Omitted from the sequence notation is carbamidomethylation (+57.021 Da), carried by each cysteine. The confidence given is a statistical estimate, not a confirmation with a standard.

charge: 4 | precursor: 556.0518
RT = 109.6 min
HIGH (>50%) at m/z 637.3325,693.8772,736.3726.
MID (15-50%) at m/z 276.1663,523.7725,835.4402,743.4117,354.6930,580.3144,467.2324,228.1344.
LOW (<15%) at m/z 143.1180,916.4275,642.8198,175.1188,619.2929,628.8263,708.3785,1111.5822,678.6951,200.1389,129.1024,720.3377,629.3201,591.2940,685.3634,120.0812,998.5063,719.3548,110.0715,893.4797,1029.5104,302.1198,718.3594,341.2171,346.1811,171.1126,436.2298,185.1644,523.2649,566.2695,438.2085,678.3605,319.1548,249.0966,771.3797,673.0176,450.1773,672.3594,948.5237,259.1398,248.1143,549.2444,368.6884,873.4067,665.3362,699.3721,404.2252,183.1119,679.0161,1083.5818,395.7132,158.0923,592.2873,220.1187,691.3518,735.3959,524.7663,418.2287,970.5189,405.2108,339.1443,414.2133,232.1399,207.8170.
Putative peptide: AVQHSNVVINLIGREWETR (99%)
PTMs: none; Calculated mass: 2220.1763 Da; Precursor error: +0.8 ppm; Matched intensity: 77%; Organism: Mus musculus
Fragment assignments: 110.0715 imm. H, 143.1180 a2, 158.0923 y1-NH3, 171.1126 b2, 175.1188 y1, 200.1389 int. VQ-CO, 228.1344 int. VQ, 259.1398 y2-NH3, 276.1663 y2, 319.1548 b6++, 341.2171 int. INL, 368.6884 b7++, 405.2108 y3, 418.2287 b8++, 436.2298 b4, 438.2085 int. HSNV, 467.2324 y7++, 523.2649 b5, 523.7725 y8++, 580.3144 y9++, 591.2940 y4, 619.2929 b6-H2O, 628.8263 y10-NH3++, 637.3325 y10++, 685.3634 y11-NH3++, 693.8772 y11++, 708.3785 a7, 718.3594 b7-H2O, 720.3377 y5, 736.3726 b7, 743.4117 y12++, 835.4402 b8, 893.4797 y15++, 916.4275 y7-NH3, 948.5237 b9, 1029.5104 y8-NH3

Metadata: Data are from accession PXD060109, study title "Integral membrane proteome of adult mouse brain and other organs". The origin of the sample is Mus musculus. Proteins were digested with trypsin.